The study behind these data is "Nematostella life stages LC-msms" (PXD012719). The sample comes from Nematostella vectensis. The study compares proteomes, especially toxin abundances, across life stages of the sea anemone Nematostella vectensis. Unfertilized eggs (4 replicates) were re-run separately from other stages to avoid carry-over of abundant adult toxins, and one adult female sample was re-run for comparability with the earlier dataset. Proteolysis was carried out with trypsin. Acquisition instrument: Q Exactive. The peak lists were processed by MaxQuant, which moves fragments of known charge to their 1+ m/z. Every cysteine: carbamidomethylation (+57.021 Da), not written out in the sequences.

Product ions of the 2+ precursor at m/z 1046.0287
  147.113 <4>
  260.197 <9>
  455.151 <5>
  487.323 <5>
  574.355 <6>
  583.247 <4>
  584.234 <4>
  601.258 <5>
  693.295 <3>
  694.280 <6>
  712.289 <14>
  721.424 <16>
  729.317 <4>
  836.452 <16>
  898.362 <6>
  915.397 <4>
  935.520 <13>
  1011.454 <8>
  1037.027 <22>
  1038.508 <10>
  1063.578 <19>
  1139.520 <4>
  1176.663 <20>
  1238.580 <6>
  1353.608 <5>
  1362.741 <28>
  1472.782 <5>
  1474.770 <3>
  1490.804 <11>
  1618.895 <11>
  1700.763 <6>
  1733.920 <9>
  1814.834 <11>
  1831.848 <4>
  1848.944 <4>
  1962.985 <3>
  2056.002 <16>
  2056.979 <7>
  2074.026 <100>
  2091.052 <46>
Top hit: QNDDKQWLQVDFSNIIK - 99%
PTMs: none
Chemical formula: C93H143N25O30
Theoretical neutral mass: 2090.0433 Da
Intensity explained: 70%
Order not fixed by the main ion series: N14-I15
Peak identities: prec at 2091.05 | y11 at 1362.74 | prec-H2O^2+ at 1037.03 | y10 at 1176.66 | y9 at 1063.58 | y6 at 721.42 | y7 at 836.45 | b6-NH3 at 712.29 | y8 at 935.52 | y12 at 1490.80 | y13 at 1618.90 | b15-NH3 at 1814.83 | y14 at 1733.92 | y2 at 260.20 | b8-NH3 at 1011.45 | y5 at 574.36 | b10-NH3 at 1238.58 | b14-H2O at 1700.76 | b7-NH3 at 898.36 | b4-H2O at 455.15 | y12-H2O at 1472.78 | b11-NH3 at 1353.61 | y4 at 487.32 | b5 at 601.26 | y1 at 147.11 | b5-H2O at 583.25 | b6 at 729.32 | b9-NH3 at 1139.52 | b15 at 1831.85 | b5-NH3 at 584.23 | y15 at 1848.94 | b7 at 915.40 | y16 at 1962.99